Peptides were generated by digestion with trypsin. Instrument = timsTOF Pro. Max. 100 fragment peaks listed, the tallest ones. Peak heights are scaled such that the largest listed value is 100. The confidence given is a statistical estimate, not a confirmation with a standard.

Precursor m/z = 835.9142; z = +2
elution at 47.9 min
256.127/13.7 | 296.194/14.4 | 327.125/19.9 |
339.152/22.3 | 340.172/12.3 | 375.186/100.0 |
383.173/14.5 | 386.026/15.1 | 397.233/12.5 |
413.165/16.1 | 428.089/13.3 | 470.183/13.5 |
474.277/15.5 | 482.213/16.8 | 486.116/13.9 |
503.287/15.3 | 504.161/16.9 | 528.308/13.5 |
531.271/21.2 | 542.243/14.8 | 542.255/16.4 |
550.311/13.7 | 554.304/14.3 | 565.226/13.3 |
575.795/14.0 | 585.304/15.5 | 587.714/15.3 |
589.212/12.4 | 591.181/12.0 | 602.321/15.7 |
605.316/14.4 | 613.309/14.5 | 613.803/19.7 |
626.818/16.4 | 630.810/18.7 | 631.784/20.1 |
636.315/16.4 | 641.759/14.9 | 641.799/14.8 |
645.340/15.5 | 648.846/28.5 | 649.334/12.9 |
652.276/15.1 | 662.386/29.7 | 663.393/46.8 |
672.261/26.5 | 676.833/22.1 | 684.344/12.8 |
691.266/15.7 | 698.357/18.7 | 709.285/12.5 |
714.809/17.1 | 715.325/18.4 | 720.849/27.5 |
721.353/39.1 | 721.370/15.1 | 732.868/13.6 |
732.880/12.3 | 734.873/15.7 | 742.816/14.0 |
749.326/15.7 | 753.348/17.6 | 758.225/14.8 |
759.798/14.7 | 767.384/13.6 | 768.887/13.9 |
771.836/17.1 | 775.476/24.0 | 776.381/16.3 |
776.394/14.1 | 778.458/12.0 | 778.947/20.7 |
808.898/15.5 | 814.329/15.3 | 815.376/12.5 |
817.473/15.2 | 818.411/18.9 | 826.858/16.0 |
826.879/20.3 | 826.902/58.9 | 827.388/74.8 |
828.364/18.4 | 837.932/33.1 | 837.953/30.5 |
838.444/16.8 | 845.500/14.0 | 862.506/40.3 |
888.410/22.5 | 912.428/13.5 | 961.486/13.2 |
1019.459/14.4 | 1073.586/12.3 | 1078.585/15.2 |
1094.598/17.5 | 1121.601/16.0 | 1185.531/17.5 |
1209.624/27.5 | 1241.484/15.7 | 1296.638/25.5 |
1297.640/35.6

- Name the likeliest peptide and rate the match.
  AQVIHLLSTMDSPAST (confidence 99%)

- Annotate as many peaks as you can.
  y4 375.19
b11(2+) 605.32
b12(2+) 648.85
b6 662.39
b14(2+) 732.88
b15-H2O(2+) 767.38
b7 775.48
b15(2+) 776.39
b8-NH3 845.50
b8 862.51
b10 1094.60
b11 1209.62
b12 1296.64
b12 isotope 1297.64

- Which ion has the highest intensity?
  The peak at m/z 375.186 is y4: the last 4 residues (PAST), charge 1+.

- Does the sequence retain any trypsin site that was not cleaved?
  Count: 0.

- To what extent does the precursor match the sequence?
  Referenced to the computed m/z of 835.9245, the error is -12.4 ppm.